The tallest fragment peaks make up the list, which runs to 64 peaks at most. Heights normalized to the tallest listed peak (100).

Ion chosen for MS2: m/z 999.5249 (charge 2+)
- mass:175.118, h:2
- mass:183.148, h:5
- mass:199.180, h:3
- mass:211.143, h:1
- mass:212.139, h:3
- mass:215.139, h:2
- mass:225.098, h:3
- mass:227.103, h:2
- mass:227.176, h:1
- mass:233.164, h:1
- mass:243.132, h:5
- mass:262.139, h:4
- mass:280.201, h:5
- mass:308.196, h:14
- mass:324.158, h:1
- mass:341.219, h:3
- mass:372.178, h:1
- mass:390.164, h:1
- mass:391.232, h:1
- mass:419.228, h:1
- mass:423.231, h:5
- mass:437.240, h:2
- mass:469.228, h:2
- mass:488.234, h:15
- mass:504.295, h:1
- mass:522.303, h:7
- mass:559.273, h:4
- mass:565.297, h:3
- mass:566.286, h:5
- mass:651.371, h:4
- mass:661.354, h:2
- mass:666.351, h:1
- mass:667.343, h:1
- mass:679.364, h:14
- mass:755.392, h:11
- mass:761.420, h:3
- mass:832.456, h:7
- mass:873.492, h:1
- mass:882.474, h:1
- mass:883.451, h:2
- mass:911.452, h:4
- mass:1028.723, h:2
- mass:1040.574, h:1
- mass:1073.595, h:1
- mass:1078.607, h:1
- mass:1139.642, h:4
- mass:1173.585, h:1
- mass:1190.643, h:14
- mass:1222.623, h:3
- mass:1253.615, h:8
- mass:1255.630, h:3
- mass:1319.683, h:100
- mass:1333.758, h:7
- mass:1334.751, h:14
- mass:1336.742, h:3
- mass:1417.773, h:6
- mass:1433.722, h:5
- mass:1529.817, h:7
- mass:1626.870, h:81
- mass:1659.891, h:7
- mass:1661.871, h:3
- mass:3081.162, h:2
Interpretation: IEEPPIPPLEQPVAPEDK
Chance of being right: 99%
Monoisotopic mass: 1997.0357 Da
Mass error: -0.2 ppm
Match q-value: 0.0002
Organism: Homo sapiens
Stretches of unproven order: I1-E2, P8-E10, P12-V13, P15-E16, D17-K18
Peak identities:
ion	m/z
int. PI-CO	183.148
int. PI	211.143
a(2)	215.139
int. EP	227.103
b(2)	243.132
y(2)	262.139
int. PPI	308.196
b(3)	372.178
int. EPPI	437.240
b(4)	469.228
y(4)	488.234
y(5)	559.273
int. PPLEQ	565.297
b(5)	566.286
a(6)	651.371
b(6)-H2O	661.354
b(6)	679.364
y(7)	755.392
y(8)	883.451
y(11)	1222.623
y(12)	1319.683
y(14)	1529.817
y(15)	1626.870

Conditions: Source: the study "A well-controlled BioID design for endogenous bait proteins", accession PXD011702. The biological material was derived from Homo sapiens. Experimental condition: strain: HCT116; material: cells; treatment: doxorubicin and biotin; dose: doxorubicin 1 µM; biotin 50 µM; time: 24 h; medium: McCoy's 5A with dialyzed FBS; extract: streptavidin enrichment of biotinylated proteins. The peptides come from proteins digested with trypsin. For these measurements the instrument was Q Exactive. Multiply charged fragments may be listed at their singly charged m/z, since the data were charge-deconvoluted.